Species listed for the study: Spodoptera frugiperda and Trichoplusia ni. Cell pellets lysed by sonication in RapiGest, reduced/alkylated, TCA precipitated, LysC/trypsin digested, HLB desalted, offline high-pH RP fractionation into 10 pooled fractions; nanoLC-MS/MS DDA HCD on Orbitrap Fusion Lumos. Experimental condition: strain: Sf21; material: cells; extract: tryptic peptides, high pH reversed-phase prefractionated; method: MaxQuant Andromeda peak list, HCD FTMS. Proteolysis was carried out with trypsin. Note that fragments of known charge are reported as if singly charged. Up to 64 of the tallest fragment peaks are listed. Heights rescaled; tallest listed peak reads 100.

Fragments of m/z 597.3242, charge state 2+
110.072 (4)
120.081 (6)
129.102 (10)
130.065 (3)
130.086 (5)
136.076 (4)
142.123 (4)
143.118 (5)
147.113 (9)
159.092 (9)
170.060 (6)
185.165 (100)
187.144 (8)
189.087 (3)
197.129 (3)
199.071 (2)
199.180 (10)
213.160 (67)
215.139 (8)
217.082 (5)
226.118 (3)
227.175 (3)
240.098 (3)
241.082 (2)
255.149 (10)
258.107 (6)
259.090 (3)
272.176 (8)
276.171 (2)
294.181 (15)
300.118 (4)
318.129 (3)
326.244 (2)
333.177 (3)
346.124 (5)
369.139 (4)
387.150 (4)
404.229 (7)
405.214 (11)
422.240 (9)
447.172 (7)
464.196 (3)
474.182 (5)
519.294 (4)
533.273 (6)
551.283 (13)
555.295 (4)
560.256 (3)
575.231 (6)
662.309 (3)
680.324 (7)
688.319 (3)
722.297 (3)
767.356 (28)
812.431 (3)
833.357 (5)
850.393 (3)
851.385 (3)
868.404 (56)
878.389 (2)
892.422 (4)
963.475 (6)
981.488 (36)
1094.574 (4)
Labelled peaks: y1 147.113, y2 294.181, y3 422.240, y4 551.283, y5 680.324, y6 767.356, y7 868.404, y8 981.488, y9 1094.574, b2 213.160, b3 326.244, y1-H2O 129.102, y1-NH3 130.086, y2-H2O 276.171, y3-H2O 404.229, y3-NH3 405.214, y4-H2O 533.273, y5-H2O 662.309, y7-H2O 850.393, y7-NH3 851.385, y8-H2O 963.475, a2 185.165, int. IT-CO 187.144, int. TS 189.087, int. IT-H2O 197.129, int. SE-H2O 199.071, int. LI-CO 199.180, int. IT 215.139, int. SE 217.082, int. LI 227.175, int. EQ-H2O 240.098, int. EE-H2O 241.082, int. EQ 258.107, int. EE 259.090, int. TSE-H2O 300.118, int. TSE 318.129, int. SEE 346.124, int. EEQ-H2O 369.139, int. EEQ 387.150, int. TSEE 447.172, int. SEEQ 474.182, Imm-F 120.081
Peptide call: VLITSEEQFK
How sure: very strong
Mods: none
Molecular formula: C54H88N12O18
Error: -0.1 ppm
Explained intensity: 84%
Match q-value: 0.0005
Neutral mass: 1192.634 Da
Residues whose order the peaks leave open: none